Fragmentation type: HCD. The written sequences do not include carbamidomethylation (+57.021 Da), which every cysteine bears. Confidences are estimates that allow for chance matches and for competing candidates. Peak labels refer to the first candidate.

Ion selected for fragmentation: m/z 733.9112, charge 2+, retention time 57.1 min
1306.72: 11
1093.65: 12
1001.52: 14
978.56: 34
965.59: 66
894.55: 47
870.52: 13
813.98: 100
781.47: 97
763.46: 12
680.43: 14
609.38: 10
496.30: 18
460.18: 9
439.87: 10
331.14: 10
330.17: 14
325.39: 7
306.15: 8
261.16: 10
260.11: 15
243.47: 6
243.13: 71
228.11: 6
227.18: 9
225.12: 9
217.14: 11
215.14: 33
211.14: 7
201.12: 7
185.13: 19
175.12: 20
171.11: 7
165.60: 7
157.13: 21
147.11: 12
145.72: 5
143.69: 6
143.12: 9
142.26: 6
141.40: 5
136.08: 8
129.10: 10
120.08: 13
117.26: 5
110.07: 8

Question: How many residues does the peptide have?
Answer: A total of 13 residues.

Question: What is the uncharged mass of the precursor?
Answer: From (m/z − 1.00728) × 2 we get 1465.808 Da.

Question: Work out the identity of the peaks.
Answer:
175.12  y1
496.30  y4
609.38  y5
680.43  y6
781.47  y7
894.55  y8
965.59  y9
1093.65  y10
243.13  b2
763.46  y7-H2O
225.12  b2-H2O
215.14  a2
157.13  int(AI-CO)
185.13  int(AI)
260.11  int(MQ)
331.14  int(MQA)
460.18  int(EMQA)
110.07  immonium H

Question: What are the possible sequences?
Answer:
1. IEMQAITALAHLR (confidence 0.99)

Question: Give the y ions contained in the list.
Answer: y1, y4, y5, y6, y7, y8, y9 and y10.

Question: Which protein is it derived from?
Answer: GTP-binding protein 4 (GTPBP4, Q9BZE4), residues 236 to 248.